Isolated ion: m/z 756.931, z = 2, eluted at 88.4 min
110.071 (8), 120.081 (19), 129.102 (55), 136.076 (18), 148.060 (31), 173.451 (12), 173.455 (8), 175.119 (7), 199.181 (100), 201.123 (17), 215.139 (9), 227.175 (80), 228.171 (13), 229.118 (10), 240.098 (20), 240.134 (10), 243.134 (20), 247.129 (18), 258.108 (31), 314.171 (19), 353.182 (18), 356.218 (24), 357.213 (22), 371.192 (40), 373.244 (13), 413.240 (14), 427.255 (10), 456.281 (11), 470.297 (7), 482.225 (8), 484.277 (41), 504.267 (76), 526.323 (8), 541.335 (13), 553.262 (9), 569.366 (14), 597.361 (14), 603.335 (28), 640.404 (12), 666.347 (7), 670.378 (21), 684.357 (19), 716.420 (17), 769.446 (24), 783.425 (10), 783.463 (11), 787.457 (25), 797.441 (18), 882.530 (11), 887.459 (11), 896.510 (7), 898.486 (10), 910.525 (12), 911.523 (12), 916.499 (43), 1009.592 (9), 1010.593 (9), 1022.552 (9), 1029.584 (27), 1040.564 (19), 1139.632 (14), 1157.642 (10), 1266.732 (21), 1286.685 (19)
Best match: ILEQIEALVKEVE (secure)
Monoisotopic mass: 1511.8447 Da
Matched intensity: 74%
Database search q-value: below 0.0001
Order not fixed by the main ion series: K10-E11
Peak assignments:
| m/z | ion |
|---|---|
| 148.060 | y_1 |
| 199.181 | a_2 |
| 215.139 | int. LE-CO |
| 227.175 | b_2 |
| 228.171 | int. VK |
| 229.118 | y_2-H2O |
| 240.098 | int. EQ-H2O |
| 243.134 | int. LE |
| 247.129 | y_2 |
| 258.108 | int. EQ |
| 314.171 | int. IEA |
| 353.182 | int. LEQ-H2O |
| 356.218 | b_3 |
| 357.213 | int. VKE |
| 371.192 | int. LEQ |
| 413.240 | int. EALV |
| 427.255 | int. IEAL |
| 456.281 | a_4 |
| 470.297 | int. LVKE |
| 484.277 | b_4 |
| 504.267 | y_4 |
| 569.366 | a_5 |
| 597.361 | b_5 |
| 603.335 | y_5 |
| 716.420 | y_6 |
| 769.446 | y_7-H2O |
| 787.457 | y_7 |
| 797.441 | b_7 |
| 882.530 | a_8 |
| 898.486 | y_8-H2O |
| 910.525 | b_8 |
| 911.523 | b_8 iso1 |
| 916.499 | y_8 |
| 1009.592 | b_9 |
| 1010.593 | b_9 iso1 |
| 1029.584 | y_9 |
| 1139.632 | y_10-H2O |
| 1157.642 | y_10 |
| 1266.732 | b_11 |
| 1286.685 | y_11 |

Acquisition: Organisms in this study: Sulfurospirillum multivorans and Sulfurospirillum cavolei NBRC 109482. The sample: material: cells; extract: crude extract, short SDS gel cleanup. Protease for the digest: trypsin. The instrument in this experiment was Orbitrap Fusion; ions were fragmented by HCD.